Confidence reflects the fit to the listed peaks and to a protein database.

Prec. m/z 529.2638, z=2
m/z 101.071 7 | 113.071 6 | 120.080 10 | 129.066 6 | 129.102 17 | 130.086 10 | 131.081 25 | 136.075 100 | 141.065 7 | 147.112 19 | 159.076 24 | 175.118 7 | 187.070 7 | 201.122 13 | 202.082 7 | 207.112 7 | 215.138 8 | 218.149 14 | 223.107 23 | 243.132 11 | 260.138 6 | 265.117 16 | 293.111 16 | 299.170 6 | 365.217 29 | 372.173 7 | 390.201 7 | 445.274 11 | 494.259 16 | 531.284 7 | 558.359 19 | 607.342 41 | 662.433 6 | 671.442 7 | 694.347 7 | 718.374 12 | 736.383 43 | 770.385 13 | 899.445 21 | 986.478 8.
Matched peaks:
147.11: y(1) +K
218.15: y(2) +A
365.22: y(3) +F
494.26: y(4) +E
607.34: y(5) +L
736.38: y(6) +E
899.45: y(7) +Y
986.48: y(8) +S
159.08: b(2) +AS
129.10: y(1)-H2O
130.09: y(1)-NH3
201.12: y(2)-NH3
718.37: y(6)-H2O
141.07: b(2)-H2O
131.08: a(2)
215.14: int EL-CO
243.13: int EL
265.12: int YE-CO
293.11: int YE
372.17: int ELE
390.20: int LEF
120.08: Imm-F
136.08: Imm-Y
Candidate peptides:
1. ASYELEFAK: 0.99
Mods: none
Intensity explained: 76%
Protein: GEM-interacting protein (GMIP, Q9P107)
Protein's organism: Homo sapiens
Measured neutral mass: 1056.513 Da
Order not fixed by the main ion series: none

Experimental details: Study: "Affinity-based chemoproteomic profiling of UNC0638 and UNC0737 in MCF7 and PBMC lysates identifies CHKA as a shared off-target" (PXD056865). The sample originates from Homo sapiens. Conditions of this sample: strain: peripheral blood mononuclear cells; material: whole cell lysate; extract: affinity pull-down on immobilised UNC0965 (biotinylated UNC0638). The protease here was trypsin. Mass spectrometer: Q Exactive. Fragments with a clear isotope pattern were recalculated as singly charged ions.